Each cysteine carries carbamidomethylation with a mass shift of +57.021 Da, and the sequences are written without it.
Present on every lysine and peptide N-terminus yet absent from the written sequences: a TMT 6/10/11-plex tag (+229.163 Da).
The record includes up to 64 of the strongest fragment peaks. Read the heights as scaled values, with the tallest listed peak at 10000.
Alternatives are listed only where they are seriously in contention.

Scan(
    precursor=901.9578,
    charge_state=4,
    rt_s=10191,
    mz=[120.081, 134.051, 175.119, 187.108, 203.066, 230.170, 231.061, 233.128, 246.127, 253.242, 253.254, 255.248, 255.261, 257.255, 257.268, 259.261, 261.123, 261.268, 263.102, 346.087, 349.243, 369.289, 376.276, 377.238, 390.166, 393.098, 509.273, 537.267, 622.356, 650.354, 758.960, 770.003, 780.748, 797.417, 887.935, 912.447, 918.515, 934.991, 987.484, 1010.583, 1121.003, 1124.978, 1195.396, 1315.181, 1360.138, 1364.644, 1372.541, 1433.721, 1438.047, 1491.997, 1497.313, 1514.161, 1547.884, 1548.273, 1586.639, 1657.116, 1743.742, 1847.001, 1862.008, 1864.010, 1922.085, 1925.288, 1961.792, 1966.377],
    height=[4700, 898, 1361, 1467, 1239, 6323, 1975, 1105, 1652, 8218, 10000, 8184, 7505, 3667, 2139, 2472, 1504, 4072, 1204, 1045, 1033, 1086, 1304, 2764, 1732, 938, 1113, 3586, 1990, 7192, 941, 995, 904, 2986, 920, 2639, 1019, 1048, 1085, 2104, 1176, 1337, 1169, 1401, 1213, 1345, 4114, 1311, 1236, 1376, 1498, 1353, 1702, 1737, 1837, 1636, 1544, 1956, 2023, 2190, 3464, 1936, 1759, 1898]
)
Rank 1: FCLFDDDDDVDPYEILKQEEQKR
Probability correct: 0.99
Mods: only the fixed ones
Chemical formula: C151[13C]12H249N34[15N]3O52S
Calculated monoisotopic mass: 3603.8012 Da
Precursor mass error: +0.3 ppm
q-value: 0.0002
Protein: Plasminogen activator inhibitor 1 RNA-binding protein (MGAL_10B089879, A0A8B6ER32)
Species: Mytilus galloprovincialis
Precursor neutral mass: 3603.802 Da
Marked peaks:
ion	m/z
b3	650.354
intact tag	230.170
immonium F	120.081
b9	1372.541
b2	537.267
y11	1922.085
b4	797.417
b1	377.238
b5	912.447
a3	622.356
b11	1586.639
int PYE	390.166
y1	175.119
a2	509.273
int DDD	346.087
a1	349.243
y5	918.515
y8^2+	758.960

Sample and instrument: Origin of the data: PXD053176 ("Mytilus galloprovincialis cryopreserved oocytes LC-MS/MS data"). Source organism: Mytilus galloprovincialis. Sample conditions: material: oocytes; multiplexed conditions: seawater control, DMSO 1.5 M, ethylene glycol 1.5 M, each cryoprotectant with flash freezing or monitored slow freezing; fraction: 5. For digestion, trypsin was used. The spectra were recorded on LTQ Orbitrap Elite.